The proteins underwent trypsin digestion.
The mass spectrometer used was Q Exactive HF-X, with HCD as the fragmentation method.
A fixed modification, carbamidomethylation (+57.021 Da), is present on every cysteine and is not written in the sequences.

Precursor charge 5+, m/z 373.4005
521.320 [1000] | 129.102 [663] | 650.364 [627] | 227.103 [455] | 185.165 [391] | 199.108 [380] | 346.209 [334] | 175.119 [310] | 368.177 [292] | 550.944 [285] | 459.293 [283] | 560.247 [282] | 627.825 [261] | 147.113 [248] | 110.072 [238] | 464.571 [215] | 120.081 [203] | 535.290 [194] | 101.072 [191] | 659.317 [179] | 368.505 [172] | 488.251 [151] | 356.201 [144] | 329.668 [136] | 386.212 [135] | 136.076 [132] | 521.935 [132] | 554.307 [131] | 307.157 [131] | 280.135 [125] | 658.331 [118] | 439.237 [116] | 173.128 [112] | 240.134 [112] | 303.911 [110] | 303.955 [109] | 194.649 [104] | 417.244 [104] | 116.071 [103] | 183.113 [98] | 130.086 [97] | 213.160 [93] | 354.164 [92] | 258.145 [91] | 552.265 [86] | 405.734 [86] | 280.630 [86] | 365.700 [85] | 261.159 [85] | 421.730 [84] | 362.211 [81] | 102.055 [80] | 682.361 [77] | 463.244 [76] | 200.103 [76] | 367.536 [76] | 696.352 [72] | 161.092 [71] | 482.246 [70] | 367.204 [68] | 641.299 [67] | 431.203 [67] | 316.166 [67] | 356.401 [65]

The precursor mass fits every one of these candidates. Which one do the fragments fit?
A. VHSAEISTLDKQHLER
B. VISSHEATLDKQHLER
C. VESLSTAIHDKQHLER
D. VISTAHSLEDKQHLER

D, that is, VISTAHSLEDKQHLER. b and y ion matches: 6 for A, 9 for B, 6 for C and 13 for D.

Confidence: very high, 99%
Annotated peaks:
imm Q	101.072
imm E	102.055
imm H	110.072
y_1	175.119
a_2	185.165
b_2	213.160
y_6++	405.734
y_3	417.244
y_7++	463.244
y_11+++	464.571
y_12+++	488.251
y_13+++	521.935
y_14+++	550.944
y_4	554.307
y_10++	627.825
y_5	682.361
y_11++	696.352